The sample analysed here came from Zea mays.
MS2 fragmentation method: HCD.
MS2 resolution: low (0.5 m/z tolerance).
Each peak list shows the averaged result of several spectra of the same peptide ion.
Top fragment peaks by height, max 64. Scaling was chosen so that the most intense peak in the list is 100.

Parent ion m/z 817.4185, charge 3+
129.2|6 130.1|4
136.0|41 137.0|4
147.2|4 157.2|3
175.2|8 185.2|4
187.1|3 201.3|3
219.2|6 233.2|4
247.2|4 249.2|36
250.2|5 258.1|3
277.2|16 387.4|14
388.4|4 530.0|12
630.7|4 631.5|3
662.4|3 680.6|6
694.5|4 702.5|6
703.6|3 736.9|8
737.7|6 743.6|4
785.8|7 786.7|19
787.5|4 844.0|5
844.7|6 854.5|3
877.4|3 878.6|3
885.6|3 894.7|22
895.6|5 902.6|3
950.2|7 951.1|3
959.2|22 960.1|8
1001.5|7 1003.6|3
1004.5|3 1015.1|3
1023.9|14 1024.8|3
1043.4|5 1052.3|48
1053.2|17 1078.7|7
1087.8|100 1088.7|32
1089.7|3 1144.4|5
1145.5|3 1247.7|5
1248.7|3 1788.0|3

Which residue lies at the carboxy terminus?
Arginine (R)

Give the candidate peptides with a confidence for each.
YLAGEETDVIVSDRAETVDIVR
Estimated confidence: very strong, 99%

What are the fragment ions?
1087.8 is y20++ | 1052.3 is y19++ | 136.0 is imm. Y | 249.2 is a2 | 959.2 is y17++ | 894.7 is y16++ | 786.7 is y14++ | 277.2 is b2 | 387.4 is y3 | 1023.9 is y18++ or b19-H2O++ | 530.0 is y9++ | 736.9 is y13++ | 175.2 is y1 | 1078.7 is y20-H2O++ | 680.6 is y12++ | 702.5 is y6 | 1144.4 is y21++ | 844.0 is y15++ | 388.4 is y3 M+1 | 902.6 is y8 | 157.2 is y1-H2O | 1788.0 is y16 | 703.6 is y6 M+1